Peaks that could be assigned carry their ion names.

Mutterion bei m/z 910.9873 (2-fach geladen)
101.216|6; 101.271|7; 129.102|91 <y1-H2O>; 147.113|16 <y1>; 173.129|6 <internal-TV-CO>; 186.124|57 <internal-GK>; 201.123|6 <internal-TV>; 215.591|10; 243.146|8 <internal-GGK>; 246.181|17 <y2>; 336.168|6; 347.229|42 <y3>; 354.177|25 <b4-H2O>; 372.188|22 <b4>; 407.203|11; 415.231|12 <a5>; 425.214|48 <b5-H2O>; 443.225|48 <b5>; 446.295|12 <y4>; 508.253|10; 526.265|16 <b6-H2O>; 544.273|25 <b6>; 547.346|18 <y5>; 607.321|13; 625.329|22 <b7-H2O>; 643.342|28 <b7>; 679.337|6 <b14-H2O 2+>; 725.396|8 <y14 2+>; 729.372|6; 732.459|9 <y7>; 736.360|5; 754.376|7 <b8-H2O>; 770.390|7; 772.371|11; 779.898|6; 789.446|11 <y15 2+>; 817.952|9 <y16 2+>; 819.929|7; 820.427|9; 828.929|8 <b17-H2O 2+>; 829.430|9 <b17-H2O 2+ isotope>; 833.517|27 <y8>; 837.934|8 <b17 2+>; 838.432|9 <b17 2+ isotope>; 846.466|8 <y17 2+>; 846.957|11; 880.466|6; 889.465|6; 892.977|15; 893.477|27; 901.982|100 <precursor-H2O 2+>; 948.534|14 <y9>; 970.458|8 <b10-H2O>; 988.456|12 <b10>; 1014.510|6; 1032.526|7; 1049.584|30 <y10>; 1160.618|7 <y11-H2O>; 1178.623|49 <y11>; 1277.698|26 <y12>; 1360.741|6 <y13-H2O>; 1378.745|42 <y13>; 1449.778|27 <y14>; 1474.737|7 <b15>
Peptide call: EGGKATVETDTGKTVTVK - very strong, 99%
Mods: none; Elemental formula: C76H133N21O30; Calculated monoisotopic mass: 1819.9527 Da; Intensity explained: 83%; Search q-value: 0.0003; Measured neutral mass: 1819.960 Da; Residues whose order the peaks leave open: G12-K13

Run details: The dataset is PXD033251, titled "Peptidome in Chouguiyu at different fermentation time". Sample origin: Siniperca chuatsi. The analysis was done without digesting the sample with a protease. Instrument and fragmentation method: Q Exactive HF, HCD.